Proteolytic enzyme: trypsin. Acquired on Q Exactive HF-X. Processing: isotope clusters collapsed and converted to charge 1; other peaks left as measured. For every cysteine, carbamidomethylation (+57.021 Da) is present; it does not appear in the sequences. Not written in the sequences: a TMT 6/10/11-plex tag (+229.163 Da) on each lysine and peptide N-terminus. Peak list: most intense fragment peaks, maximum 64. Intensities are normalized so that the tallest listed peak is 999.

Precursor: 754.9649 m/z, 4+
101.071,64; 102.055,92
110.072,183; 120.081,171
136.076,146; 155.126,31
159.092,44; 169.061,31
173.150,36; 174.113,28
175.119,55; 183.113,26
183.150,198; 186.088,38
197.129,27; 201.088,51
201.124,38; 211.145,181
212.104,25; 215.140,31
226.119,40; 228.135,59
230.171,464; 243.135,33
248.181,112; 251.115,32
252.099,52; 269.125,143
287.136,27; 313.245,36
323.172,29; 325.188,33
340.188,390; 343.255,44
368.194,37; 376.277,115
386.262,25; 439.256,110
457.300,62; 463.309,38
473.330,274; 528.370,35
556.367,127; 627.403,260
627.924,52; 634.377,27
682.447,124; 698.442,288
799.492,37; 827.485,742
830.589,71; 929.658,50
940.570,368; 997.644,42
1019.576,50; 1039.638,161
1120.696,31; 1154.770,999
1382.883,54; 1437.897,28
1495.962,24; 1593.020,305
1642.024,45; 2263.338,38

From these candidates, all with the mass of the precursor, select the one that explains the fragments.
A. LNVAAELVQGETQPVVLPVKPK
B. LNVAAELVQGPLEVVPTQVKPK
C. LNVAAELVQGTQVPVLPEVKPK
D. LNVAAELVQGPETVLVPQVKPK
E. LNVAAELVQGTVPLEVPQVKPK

E

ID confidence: 0.99
Marked peaks: 101.071 imm. Q, 102.055 imm. E, 183.113 int(TV-H2O), 183.150 int(PL-CO), 186.088 int(QG), 197.129 int(VP), 201.088 int(AE), 201.124 int(TV), 211.145 int(PL), 215.140 int(EL-CO), 226.119 int(PQ), 228.135 int(VQ), 230.171 intact tag, 243.135 int(EL), 269.125 int(QGT-H2O), 287.136 int(QGT), 325.188 int(VPQ), 340.188 int(PLE), 343.255 b1, 376.277 y1, 439.256 int(VPLE), 457.300 b2, 473.330 y2, 528.370 a3, 556.367 b3, 627.403 b4, 682.447 int(PQVK), 698.442 b5, 799.492 a6, 827.485 b6, 830.589 y3, 929.658 y4, 940.570 b7, 1039.638 b8, 1154.770 y6, 1382.883 y8, 1495.962 y9, 1593.020 y10